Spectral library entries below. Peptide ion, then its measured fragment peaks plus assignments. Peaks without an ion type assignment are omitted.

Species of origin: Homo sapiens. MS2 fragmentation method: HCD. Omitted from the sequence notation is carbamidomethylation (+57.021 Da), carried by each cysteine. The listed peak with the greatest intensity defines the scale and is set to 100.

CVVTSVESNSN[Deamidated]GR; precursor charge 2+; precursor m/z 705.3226
171.150 9 VV-CO internal
175.120 6 y1
183.114 4 VT-H2O internal
199.145 5 VV internal
201.125 18 VT internal
232.113 24 a2
232.142 66 y2
260.108 85 b2
282.182 4 VVT-H2O internal
300.193 4 VVT internal
331.181 16 a3
347.171 6 y3
359.177 12 b3
432.230 5 a4
434.201 7 y4
442.213 5 b4-H2O
460.227 7 b4
529.248 12 b5-H2O
531.222 5 y5-NH3
547.261 7 b5
548.246 16 y5
618.255 5 y6-NH3
628.317 4 b6-H2O
635.278 65 y6
746.312 21 y7-H2O
747.302 11 y7-NH3
764.321 100 y7
862.402 6 b8
863.390 47 y8
932.404 6 y9-H2O
950.424 77 y9
1033.463 11 y10-H2O
1034.450 6 y10-NH3
1051.472 93 y10
1150.545 11 y11
Estimated probability: 0.99

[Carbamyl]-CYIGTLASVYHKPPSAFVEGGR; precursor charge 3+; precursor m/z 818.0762
133.043 16 imm. C(cam)
136.076 20 imm. Y
175.119 7 y1
176.049 21 a1
204.044 61 b1
240.134 9 ASV-H2O internal
258.145 9 ASV internal
266.161 22 HK internal
289.162 7 y3
301.130 13 YH internal
343.199 4 GTLA internal
367.107 46 b2
371.229 19 LASV internal
429.225 7 YHK internal
480.192 4 b3
508.761 16 y10(2+)
822.419 3 y8
851.446 5 y16(2+)
907.989 4 y17(2+)
919.460 8 y9
978.017 4 y19-H2O(2+)
987.014 19 y19(2+)
998.513 4 y10-H2O
1016.517 100 y10
1043.561 7 y20(2+)
1144.611 18 y11
1444.733 8 y13
Estimated probability: 0.99

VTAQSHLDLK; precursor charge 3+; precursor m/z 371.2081
110.072 24 imm. H
129.102 69 y1-H2O
130.086 36 y1-NH3
147.113 58 y1
173.129 35 a2
183.113 7 b2-H2O
201.123 17 b2
242.186 19 y2-H2O
243.170 7 y2-NH3
260.197 100 y2
338.182 12 SHL internal
366.177 26 HLD internal
375.224 16 y3
411.727 6 y7-H2O(2+)
412.223 9 y7-NH3(2+)
424.194 5 AQSH internal
453.209 41 SHLD internal
488.308 14 y4
625.368 12 y5
712.399 33 y6
823.434 10 y7-NH3
Estimated probability: 0.99

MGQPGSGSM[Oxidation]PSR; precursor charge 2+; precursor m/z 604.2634
84.043 10 imm. Q-NH3
101.069 53 imm. Q
104.051 18 imm. M
161.072 1 a2
175.119 7 y1
186.087 5 GQ internal
189.066 8 b2
283.137 3 GQP internal
289.133 11 a3
300.097 2 b3-NH3
317.128 36 b3
359.203 9 y3
414.206 5 y9-CH4SO(2+)
437.196 4 y9-H2O(2+)
446.203 69 y9(2+)
501.228 11 y10-H2O(2+)
510.232 1 y10(2+)
530.226 3 y11-NH3(2+)
586.294 3 y6-CH4SO
593.265 3 y5
650.290 7 y6
730.346 2 y8-CH4SO
737.329 4 y7
794.348 11 y8
827.399 31 y9-CH4SO
873.383 2 y9-H2O
891.398 100 y9
1076.479 3 y11
Estimated probability: 0.99